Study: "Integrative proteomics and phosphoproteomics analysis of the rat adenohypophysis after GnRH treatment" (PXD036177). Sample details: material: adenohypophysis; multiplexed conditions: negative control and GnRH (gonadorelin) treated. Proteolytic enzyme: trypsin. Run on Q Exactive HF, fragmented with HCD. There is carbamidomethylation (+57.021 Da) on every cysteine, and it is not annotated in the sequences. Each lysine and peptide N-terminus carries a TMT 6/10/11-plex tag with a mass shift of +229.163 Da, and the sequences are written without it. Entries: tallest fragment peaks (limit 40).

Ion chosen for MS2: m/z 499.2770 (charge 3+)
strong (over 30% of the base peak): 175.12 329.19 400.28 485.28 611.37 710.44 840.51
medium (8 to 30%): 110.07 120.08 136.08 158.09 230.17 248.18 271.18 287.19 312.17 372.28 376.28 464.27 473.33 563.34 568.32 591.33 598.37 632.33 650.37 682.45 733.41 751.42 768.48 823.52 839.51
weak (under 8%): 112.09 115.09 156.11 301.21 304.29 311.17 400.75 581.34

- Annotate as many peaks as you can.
  m/z 175.12: y1
m/z 485.28: y5
m/z 329.19: y3
m/z 230.17: intact tag
m/z 568.32: y6-CH4SO
m/z 464.27: b2
m/z 751.42: b5
m/z 563.34: b3
m/z 733.41: b5-H2O
m/z 136.08: Y immonium
m/z 312.17: y3-NH3
m/z 650.37: b4
m/z 158.09: y1-NH3
m/z 301.21: b1
m/z 112.09: R-NH3 immonium
m/z 311.17: int(GVPG)

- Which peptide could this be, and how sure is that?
  AYVSTLM(ox)GVPGR
Estimated confidence: almost certain
Other possibilities: n/a